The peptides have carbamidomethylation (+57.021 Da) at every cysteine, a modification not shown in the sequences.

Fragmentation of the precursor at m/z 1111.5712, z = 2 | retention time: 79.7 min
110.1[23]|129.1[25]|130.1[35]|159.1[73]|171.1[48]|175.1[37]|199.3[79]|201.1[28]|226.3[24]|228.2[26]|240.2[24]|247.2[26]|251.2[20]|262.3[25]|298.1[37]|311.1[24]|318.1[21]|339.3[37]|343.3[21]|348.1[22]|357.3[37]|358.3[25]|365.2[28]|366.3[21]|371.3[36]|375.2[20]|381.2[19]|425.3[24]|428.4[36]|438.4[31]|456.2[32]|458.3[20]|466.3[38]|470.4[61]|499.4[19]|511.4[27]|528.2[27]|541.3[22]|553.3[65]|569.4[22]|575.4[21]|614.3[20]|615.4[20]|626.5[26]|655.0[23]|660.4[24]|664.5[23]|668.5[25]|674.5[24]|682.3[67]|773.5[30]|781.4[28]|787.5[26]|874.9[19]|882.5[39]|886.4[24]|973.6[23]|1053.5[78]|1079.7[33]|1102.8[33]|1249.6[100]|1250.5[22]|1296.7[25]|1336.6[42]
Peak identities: 365.2 is y2 +W(diox)K, 466.3 is y3 +T, 553.3 is y4 +S, 682.3 is y5 +E, 781.4 is y6 +V, 882.5 is y7 +T, 1053.5 is y9 +GN, 1249.6 is y11 +PV, 1336.6 is y12 +S, 199.3 is b2 +VV, 298.1 is b3 +V, 456.2 is b5 +TG, 569.4 is b6 +L, 773.5 is b8 +GM(ox), 886.4 is b9 +L, 973.6 is b10 +S, 129.1 is y1-H2O, 130.1 is y1-NH3, 348.1 is y2-NH3, 381.2 is b4-H2O, 438.4 is b5-H2O, 171.1 is a2, 541.3 is a6, 1102.8 is precursor-H2O^2, 1250.5 is y11 iso1
Candidate: VVVTGLGM(ox)LSPVGNTVESTW(diox)K
ID confidence: fairly high, 90%
Modified residues: oxidation on M8 and dioxidation on W20
Calculated monoisotopic mass: 2221.1300 Da
Backbone bonds with an ion: 14 of 20
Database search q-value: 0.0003
Observed mass: 2221.128 Da
Order taken from the database: T4-G5, G7-M8, P11-V12, G13-N14, W20-K21

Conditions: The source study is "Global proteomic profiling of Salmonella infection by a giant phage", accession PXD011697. Experimental condition: organism: Salmonella enterica serovar Typhimurium; material: cells; medium: M9CA medium with glucose. Proteolytic enzyme: trypsin. The measurements were made on Orbitrap Fusion Lumos. Fragments were measured at unit resolution, so match them within 0.5 m/z.